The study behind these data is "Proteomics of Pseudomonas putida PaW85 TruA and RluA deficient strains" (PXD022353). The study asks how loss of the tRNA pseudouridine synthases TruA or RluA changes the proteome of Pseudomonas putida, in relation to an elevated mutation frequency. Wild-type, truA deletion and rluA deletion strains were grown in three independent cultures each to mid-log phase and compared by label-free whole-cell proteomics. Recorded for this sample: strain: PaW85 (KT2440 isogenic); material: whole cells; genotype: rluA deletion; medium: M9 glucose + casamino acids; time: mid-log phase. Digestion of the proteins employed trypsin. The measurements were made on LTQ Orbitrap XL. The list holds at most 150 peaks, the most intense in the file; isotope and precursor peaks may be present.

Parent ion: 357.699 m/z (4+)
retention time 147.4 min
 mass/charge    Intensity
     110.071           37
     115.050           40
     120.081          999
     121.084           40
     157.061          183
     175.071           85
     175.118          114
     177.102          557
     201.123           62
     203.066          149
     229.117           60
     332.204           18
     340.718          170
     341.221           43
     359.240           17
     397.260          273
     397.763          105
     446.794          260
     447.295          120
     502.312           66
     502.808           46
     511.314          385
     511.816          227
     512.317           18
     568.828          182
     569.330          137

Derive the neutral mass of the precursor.
Using (m/z − 1.00728) × 4, the mass is 1426.767 Da.

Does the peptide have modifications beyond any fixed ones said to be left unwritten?
The answer is no.

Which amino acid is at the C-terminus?
Arginine, written R.

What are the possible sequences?
1. GFSDEVIHVLRR [high, 99%]

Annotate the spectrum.
m/z 110.071: imm. H
m/z 120.081: imm. F
m/z 121.084: imm. F M+1
m/z 175.071: int SD-CO
m/z 175.118: y1
m/z 177.102: a2
m/z 201.123: int EV-CO
m/z 203.066: int SD
m/z 229.117: int EV
m/z 332.204: y5-NH3 2+
m/z 340.718: y5 2+
m/z 341.221: y5 2+ M+1
m/z 397.260: y6 2+
m/z 397.763: y6 2+ M+1
m/z 446.794: y7 2+
m/z 447.295: y7 2+ M+1
m/z 502.312: y8-H2O 2+
m/z 511.314: y8 2+
m/z 511.816: y8 2+ M+1
m/z 512.317: y8 2+ M+2
m/z 568.828: y9 2+
m/z 569.330: y9 2+ M+1

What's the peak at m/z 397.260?
Assignment for m/z 397.260: y6 2+, i.e. the last 6 residues (IHVLRR), charge 2+.

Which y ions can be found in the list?
y1, y5, y6, y7, y8 and y9.